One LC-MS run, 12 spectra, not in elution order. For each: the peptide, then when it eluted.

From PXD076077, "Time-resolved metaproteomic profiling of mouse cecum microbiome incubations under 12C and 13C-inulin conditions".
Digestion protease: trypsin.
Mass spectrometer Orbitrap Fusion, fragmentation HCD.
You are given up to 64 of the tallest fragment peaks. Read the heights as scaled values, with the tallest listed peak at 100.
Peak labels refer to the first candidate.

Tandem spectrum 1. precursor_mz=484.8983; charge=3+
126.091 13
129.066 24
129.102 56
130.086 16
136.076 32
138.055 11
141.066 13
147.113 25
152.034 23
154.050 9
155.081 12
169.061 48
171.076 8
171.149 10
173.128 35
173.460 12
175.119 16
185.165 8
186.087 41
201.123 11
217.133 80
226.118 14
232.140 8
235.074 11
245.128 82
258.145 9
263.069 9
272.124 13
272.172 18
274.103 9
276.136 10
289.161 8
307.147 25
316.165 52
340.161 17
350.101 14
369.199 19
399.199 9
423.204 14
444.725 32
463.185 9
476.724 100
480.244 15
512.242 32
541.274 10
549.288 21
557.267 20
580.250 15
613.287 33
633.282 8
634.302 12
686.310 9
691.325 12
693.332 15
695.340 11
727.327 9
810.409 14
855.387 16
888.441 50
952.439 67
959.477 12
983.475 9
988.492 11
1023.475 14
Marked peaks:
175.119 y1
232.140 y2
369.199 y3
613.287 y5
307.147 y5 2+
727.327 y6
855.387 y8
952.439 y9
476.724 y9 2+
1023.475 y10
512.242 y10 2+
634.302 y12 2+
423.204 y12 3+
186.087 b2
549.288 y5-CH4SO
888.441 y9-CH4SO
444.725 y9-CH4SO 2+
959.477 y10-CH4SO
480.244 y10-CH4SO 2+
169.061 b2-NH3
226.118 internal APG
316.165 internal PFA
340.161 internal PGAN
541.274 internal PFAPGA
Peptide: GQPFAPGANPM[Oxidation]HGR
P(correct): 99%
tR = 12.0 min

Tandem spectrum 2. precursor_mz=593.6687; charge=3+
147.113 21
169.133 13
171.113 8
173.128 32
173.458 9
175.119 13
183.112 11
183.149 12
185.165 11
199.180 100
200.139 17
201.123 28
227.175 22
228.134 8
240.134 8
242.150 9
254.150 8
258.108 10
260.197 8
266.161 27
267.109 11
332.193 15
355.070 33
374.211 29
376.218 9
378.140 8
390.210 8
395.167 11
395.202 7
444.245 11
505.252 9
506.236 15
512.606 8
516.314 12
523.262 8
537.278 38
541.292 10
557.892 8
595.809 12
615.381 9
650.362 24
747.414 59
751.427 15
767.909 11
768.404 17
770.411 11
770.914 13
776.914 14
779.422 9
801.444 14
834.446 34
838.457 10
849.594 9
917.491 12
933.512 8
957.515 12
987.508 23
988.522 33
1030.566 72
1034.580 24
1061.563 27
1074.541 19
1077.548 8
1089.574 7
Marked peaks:
175.119 y1
390.210 y3
537.278 y4
650.362 y5
747.414 y6
374.211 y6 2+
834.446 y7
933.512 y8
1030.566 y9
776.914 y13 2+
227.175 b2
767.909 y13-H2O 2+
768.404 y13-NH3 2+
199.180 a2
395.167 internal QEH
395.202 internal EHK
523.262 internal QEHK
Peptide: LIQEHKPVSPLFNTR
P(correct): 99%
tR = 25.3 min

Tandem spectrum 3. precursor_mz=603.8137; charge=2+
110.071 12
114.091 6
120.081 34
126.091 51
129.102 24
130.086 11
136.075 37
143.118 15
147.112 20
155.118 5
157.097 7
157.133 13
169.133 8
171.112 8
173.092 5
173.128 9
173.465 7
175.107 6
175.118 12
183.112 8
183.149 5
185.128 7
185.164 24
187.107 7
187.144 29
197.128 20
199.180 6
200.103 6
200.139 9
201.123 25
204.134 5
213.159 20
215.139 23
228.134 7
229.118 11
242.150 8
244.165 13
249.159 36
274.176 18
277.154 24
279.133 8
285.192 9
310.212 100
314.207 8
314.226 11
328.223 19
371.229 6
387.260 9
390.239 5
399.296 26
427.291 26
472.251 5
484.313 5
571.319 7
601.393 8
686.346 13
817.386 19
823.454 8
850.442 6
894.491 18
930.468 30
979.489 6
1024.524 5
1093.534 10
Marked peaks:
175.118 y1
472.251 y4
571.319 y5
686.346 y6
817.386 y7
930.468 y8
1093.534 y9
277.154 b2
390.239 b3
249.159 a2
136.075 imm. Y
Peptide: IYLMDVEAPR
P(correct): 99%
tR = 48.0 min

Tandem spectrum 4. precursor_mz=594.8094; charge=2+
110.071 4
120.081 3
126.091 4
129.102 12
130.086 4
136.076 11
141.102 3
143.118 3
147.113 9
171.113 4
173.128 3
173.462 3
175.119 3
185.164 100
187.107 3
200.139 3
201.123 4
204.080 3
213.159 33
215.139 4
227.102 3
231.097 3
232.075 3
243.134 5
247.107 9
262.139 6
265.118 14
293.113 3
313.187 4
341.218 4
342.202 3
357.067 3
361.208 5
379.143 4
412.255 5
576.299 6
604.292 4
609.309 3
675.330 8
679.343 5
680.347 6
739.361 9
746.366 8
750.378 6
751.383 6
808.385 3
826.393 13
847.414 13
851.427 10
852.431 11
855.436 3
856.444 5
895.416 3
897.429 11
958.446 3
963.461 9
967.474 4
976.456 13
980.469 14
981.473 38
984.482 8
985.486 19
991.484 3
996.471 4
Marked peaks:
147.113 y1
262.139 y2
361.208 y3
604.292 y5
675.330 y6
746.366 y7
847.414 y8
976.456 y9
213.159 b2
342.202 b3
129.102 y1-H2O
130.086 y1-NH3
958.446 y9-H2O
185.164 a2
Peptide: VIETAANEVDK
P(correct): 99%
tR = 14.8 min

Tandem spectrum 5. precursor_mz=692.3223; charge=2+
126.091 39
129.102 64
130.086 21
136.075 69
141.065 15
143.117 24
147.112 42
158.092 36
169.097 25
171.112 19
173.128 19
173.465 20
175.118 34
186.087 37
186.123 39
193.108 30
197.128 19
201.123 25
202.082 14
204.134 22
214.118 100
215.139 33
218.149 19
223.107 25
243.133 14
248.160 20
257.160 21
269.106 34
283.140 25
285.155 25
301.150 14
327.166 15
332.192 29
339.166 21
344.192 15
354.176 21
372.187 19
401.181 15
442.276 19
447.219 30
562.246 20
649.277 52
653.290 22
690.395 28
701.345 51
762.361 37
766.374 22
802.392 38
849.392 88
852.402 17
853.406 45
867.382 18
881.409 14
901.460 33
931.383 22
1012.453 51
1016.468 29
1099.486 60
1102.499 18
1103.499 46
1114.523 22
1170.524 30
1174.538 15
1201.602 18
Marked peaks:
147.112 y1
218.149 y2
332.192 y3
447.219 y4
562.246 y5
649.277 y6
762.361 y7
849.392 y8
1012.453 y9
1099.486 y10
1170.524 y11
214.118 b3
285.155 b4
372.187 b5
129.102 y1-H2O
130.086 y1-NH3
201.123 y2-NH3
354.176 b5-H2O
186.123 a3
257.160 a4
344.192 a5
143.117 internal VA-CO
158.092 internal NA-CO
171.112 internal VA
186.087 internal NA
136.075 imm. Y
Peptide: GGVASYSLSDDNAK
P(correct): 99%
tR = 21.5 min

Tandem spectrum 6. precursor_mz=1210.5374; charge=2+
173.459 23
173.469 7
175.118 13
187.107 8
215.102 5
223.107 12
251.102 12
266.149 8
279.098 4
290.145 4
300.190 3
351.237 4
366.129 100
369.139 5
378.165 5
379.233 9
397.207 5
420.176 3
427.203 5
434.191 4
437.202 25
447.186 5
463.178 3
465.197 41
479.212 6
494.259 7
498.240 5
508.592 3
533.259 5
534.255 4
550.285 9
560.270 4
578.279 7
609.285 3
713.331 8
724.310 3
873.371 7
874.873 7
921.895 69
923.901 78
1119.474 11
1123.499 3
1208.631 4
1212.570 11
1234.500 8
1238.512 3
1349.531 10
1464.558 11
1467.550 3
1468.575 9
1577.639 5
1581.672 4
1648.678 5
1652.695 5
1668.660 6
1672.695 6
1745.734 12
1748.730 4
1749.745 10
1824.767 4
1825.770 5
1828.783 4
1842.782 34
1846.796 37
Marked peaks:
175.118 y1
290.145 y2
427.203 y3
498.240 y4
713.331 y6
1119.474 y9
1234.500 y10
1349.531 y11
1464.558 y12
1577.639 y13
1648.678 y14
1745.734 y15
873.371 y15 2+
1842.782 y16
921.895 y16 2+
251.102 b2
366.129 b3
465.197 b4
578.279 b5
1824.767 y16-H2O
1825.770 y16-NH3
447.186 b4-H2O
560.270 b5-H2O
223.107 a2
437.202 a4
550.285 a5
187.107 internal DV-CO
215.102 internal DV
266.149 internal PPA
279.098 internal YD
378.165 internal YDV
379.233 internal LPPA
397.207 internal PAID
494.259 internal PPAID
609.285 internal PPAIDD
Peptide: SYDVLPPAIDDDNEYSQAHDR
P(correct): 99%
tR = 45.4 min

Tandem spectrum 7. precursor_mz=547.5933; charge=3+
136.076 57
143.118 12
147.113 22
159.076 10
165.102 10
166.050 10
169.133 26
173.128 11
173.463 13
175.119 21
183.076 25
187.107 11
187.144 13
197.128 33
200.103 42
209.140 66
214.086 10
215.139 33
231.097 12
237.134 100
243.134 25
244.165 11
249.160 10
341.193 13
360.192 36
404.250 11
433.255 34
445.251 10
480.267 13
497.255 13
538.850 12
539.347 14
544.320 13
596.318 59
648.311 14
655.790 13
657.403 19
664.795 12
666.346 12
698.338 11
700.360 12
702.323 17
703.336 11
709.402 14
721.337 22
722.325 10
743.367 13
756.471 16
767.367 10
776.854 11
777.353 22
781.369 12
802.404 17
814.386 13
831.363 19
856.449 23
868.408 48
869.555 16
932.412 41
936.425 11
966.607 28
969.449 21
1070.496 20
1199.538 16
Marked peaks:
147.113 y1
404.250 y3
666.346 y5
781.369 y6
868.408 y7
969.449 y8
1070.496 y9
1199.538 y10
664.795 y11 2+
721.337 y12 2+
200.103 b2
655.790 y11-H2O 2+
776.854 y13-NH3 2+
183.076 b2-NH3
Peptide: AQIEETTSDFDKEK
P(correct): 99%
Further peaks fit a co-eluting peptide: HVPVYITEDM[Oxidation]VGHK/3 at m/z 547.61, with b2 237.134, y3 341.193, b4 433.255, b5 596.318, y6 702.323, b6 709.402, y7 831.363, y8 932.412
tR = 18.7 min

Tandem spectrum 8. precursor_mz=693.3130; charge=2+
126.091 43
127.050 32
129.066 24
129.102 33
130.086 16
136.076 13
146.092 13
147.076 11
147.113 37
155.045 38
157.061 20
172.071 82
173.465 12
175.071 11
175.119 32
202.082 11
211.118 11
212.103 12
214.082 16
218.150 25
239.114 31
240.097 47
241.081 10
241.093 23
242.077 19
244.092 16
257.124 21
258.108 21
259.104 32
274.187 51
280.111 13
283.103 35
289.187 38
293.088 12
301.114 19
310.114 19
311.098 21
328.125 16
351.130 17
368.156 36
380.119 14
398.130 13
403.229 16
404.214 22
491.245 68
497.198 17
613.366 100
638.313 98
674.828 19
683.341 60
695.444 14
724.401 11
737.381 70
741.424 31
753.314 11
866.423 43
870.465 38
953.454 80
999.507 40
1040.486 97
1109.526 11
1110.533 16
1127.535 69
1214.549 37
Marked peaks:
147.113 y1
218.150 y2
289.187 y3
404.214 y4
491.245 y5
638.313 y6
737.381 y7
866.423 y8
953.454 y9
1040.486 y10
1214.549 y12
172.071 b2
259.104 b3
129.102 y1-H2O
130.086 y1-NH3
155.045 b2-NH3
241.093 b3-H2O
242.077 b3-NH3
328.125 b4-H2O
147.076 internal SS-CO
157.061 internal SS-H2O
175.071 internal SS
202.082 internal NS
258.108 internal DAA
Peptide: GNSSSSEVFSDAAK
P(correct): 99%
tR = 16.7 min

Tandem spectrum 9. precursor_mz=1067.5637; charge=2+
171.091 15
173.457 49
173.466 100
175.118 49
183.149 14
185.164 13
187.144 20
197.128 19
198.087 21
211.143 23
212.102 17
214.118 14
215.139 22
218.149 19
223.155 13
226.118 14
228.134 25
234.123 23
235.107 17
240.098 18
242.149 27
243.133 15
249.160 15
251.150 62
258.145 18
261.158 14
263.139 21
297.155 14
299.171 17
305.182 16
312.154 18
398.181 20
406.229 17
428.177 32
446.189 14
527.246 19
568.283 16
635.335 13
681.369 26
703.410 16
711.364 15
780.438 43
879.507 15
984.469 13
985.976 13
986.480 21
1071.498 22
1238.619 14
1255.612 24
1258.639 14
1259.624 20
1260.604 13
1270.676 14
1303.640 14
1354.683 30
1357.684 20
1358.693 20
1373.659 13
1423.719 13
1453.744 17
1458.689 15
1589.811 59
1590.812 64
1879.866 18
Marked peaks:
218.149 y2
305.182 y3
406.229 y4
711.364 y7
984.469 y10
1071.498 y11
1255.612 y13
1354.683 y14
1453.744 y15
1590.812 y16
681.369 b6
780.438 b7
879.507 b8
527.246 y11-H2O 2+
398.181 internal PYH
Peptide: LGLPYHVVALSTGDASFTSAK
P(correct): 99%
tR = 59.0 min

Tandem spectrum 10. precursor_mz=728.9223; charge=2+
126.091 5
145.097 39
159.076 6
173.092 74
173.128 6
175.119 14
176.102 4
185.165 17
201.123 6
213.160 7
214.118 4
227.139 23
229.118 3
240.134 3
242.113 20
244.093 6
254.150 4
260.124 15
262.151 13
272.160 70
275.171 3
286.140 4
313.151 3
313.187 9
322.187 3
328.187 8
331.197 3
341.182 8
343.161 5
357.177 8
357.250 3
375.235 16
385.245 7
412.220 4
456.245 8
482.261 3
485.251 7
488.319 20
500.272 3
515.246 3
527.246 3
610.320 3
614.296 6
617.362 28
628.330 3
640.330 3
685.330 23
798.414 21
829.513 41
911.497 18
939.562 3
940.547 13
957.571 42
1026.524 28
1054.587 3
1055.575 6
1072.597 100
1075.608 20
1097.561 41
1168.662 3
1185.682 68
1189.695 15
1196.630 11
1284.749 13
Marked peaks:
175.119 y1
262.151 y2
375.235 y3
488.319 y4
617.362 y5
829.513 y7
957.571 y8
1072.597 y9
1185.682 y10
1284.749 y11
173.092 b2
272.160 b3
385.245 b4
500.272 b5
628.330 b6
939.562 y8-H2O
940.547 y8-NH3
1054.587 y9-H2O
1055.575 y9-NH3
1168.662 y10-NH3
254.150 b3-H2O
482.261 b5-H2O
610.320 b6-H2O
145.097 a2
357.250 a4
173.128 internal LS-CO
185.165 internal VI-CO
201.123 internal LS
213.160 internal VI
229.118 internal ID
244.093 internal DQ
328.187 internal VID
343.161 internal DQV
357.177 internal IDQ
456.245 internal VIDQ
Peptide: TAVIDQVIEILSR
P(correct): 99%
tR = 79.3 min

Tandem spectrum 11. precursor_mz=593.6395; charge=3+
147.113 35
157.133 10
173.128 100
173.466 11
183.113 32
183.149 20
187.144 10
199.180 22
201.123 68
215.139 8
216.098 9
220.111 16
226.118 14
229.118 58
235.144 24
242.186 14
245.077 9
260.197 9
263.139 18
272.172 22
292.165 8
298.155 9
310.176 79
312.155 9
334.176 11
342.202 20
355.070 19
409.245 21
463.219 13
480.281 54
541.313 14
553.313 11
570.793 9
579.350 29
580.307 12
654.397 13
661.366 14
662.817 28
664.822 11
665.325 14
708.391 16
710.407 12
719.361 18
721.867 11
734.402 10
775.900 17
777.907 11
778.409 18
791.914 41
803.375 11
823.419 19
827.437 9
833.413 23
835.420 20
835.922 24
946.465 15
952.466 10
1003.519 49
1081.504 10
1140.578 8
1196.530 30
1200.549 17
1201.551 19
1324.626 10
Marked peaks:
147.113 y1
310.176 y2
409.245 y3
480.281 y4
579.350 y5
708.391 y6
823.419 y7
952.466 y8
1081.504 y9
1196.530 y10
1324.626 y11
662.817 y11 2+
719.361 y12 2+
775.900 y13 2+
833.413 y14 2+
229.118 b2
342.202 b3
292.165 y2-H2O
201.123 a2
235.144 internal VY-CO
242.186 internal LK
245.077 internal DE
263.139 internal VY
334.176 internal AVY
Peptide: LDLLKDEEDEVAVYK
P(correct): 99%
tR = 56.7 min

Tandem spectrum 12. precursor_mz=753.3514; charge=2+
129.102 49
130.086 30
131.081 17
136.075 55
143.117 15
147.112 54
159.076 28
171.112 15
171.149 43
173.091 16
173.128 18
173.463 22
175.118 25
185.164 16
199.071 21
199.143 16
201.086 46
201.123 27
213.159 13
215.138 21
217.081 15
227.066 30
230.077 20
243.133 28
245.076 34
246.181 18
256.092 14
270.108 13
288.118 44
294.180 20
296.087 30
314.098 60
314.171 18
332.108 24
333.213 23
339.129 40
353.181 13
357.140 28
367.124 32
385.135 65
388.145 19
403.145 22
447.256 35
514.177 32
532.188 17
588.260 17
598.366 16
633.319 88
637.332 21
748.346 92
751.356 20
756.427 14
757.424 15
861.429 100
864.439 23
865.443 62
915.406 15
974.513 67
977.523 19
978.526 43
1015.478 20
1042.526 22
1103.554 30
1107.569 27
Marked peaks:
147.112 y1
246.181 y2
333.213 y3
447.256 y4
633.319 y6
748.346 y7
861.429 y8
974.513 y9
1103.554 y10
245.076 b2
332.108 b3
403.145 b4
532.188 b5
129.102 y1-H2O
130.086 y1-NH3
227.066 b2-H2O
314.098 b3-H2O
385.135 b4-H2O
514.177 b5-H2O
217.081 a2
131.081 internal SA-CO
159.076 internal SA
173.091 internal AE-CO
201.086 internal AE
215.138 internal EL-CO
243.133 internal EL
270.108 internal SAE-H2O
288.118 internal SAE
314.171 internal AEL
388.145 internal GENS
Peptide: EDSAELLDGENSVK
P(correct): 99%
tR = 31.2 min